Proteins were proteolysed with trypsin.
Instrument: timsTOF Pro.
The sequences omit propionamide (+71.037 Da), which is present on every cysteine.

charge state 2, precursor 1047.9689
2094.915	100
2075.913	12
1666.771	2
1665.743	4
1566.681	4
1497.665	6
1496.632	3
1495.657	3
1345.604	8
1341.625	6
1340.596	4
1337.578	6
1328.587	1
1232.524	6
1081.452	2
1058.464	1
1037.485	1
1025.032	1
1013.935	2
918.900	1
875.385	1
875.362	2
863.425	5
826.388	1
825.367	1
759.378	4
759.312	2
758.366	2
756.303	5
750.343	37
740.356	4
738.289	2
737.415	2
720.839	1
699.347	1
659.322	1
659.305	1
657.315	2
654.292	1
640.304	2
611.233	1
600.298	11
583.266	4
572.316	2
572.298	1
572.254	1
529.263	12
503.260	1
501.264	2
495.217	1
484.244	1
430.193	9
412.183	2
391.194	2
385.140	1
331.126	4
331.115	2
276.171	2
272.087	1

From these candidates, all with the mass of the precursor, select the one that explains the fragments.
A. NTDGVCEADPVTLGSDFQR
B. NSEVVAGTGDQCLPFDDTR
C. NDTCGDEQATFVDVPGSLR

B (NSEVVAGTGDQCLPFDDTR).

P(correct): 0.99
Fragment ions:
- 276.17: y2
- 331.13: b3
- 391.19: y3
- 412.18: b4-H2O
- 430.19: b4
- 501.26: a5
- 529.26: b5
- 583.27: y9++
- 600.30: b6
- 640.30: b7-NH3
- 657.32: b7
- 740.36: b8-H2O
- 750.34: y6
- 758.37: b8
- 863.43: y7
- 1037.49: y8
- 1058.46: b11
- 1232.52: b12
- 1328.59: b13-NH3
- 1337.58: y11
- 1345.60: b13
- 1495.66: y13
- 1566.68: y14
- 1665.74: y15